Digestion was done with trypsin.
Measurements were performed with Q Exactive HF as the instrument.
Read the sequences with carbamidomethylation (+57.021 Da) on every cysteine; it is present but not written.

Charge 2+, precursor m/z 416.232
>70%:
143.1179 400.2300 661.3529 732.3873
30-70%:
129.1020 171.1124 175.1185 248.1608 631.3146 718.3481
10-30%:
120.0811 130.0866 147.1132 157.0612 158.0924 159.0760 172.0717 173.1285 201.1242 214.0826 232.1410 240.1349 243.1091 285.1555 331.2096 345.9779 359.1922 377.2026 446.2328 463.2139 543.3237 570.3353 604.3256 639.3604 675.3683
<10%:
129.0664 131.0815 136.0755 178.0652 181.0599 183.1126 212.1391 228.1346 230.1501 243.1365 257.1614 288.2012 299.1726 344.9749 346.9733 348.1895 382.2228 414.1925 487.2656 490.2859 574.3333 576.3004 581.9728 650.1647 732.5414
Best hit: VAGNLETK (firm, 99%)
Explained intensity: 43% | Cleavages seen: 7 of 7 | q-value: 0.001 | Observed mass: 830.449 Da | Stretches of unproven order: none
Fragment matches:
* 147.1132 = y1
* 248.1608 = y2
* 377.2026 = y3
* 490.2859 = y4
* 604.3256 = y5
* 661.3529 = y6
* 732.3873 = y7
* 171.1124 = b2
* 228.1346 = b3
* 129.1020 = y1-H2O
* 130.0866 = y1-NH3
* 230.1501 = y2-H2O
* 359.1922 = y3-H2O
* 143.1179 = a2
* 243.1091 = internal AGN
* 285.1555 = internal GNL